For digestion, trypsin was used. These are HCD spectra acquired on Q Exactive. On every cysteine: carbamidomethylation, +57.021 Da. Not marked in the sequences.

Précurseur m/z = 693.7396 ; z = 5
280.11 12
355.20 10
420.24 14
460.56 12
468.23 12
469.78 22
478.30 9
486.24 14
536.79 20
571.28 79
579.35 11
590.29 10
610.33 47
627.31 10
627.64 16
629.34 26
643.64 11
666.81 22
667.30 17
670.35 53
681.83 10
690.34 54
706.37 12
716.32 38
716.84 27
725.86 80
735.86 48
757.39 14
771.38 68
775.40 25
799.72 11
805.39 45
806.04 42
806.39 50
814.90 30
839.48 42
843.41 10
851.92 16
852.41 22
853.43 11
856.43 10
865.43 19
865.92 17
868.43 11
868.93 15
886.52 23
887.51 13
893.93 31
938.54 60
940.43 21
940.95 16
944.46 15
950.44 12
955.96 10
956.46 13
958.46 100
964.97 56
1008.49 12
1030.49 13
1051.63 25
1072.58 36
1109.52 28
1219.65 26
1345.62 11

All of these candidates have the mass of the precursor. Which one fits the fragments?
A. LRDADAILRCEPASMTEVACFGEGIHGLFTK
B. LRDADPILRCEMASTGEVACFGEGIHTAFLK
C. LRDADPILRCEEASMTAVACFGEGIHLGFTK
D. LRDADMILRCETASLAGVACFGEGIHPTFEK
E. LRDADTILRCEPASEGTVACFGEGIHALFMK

(B)

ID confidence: confident, 99%
Fragment ions: 460.56 = y12(3+) | 478.30 = y4 | 536.79 = y10(2+) | 571.28 = b5 | 579.35 = y5 | 610.33 = y11(2+) | 670.35 = b11(2+) | 681.83 = y12-17(2+) | 690.34 = y12(2+) | 725.86 = y13(2+) | 735.86 = b12(2+) | 771.38 = b13(2+) | 775.40 = y14(2+) | 806.39 = b14-17(2+) | 814.90 = b14(2+) | 868.43 = y16(2+) | 868.93 = y16(2+) isotope | 886.52 = y8 | 893.93 = b16(2+) | 958.46 = b17(2+) | 1072.58 = y10 | 1219.65 = y11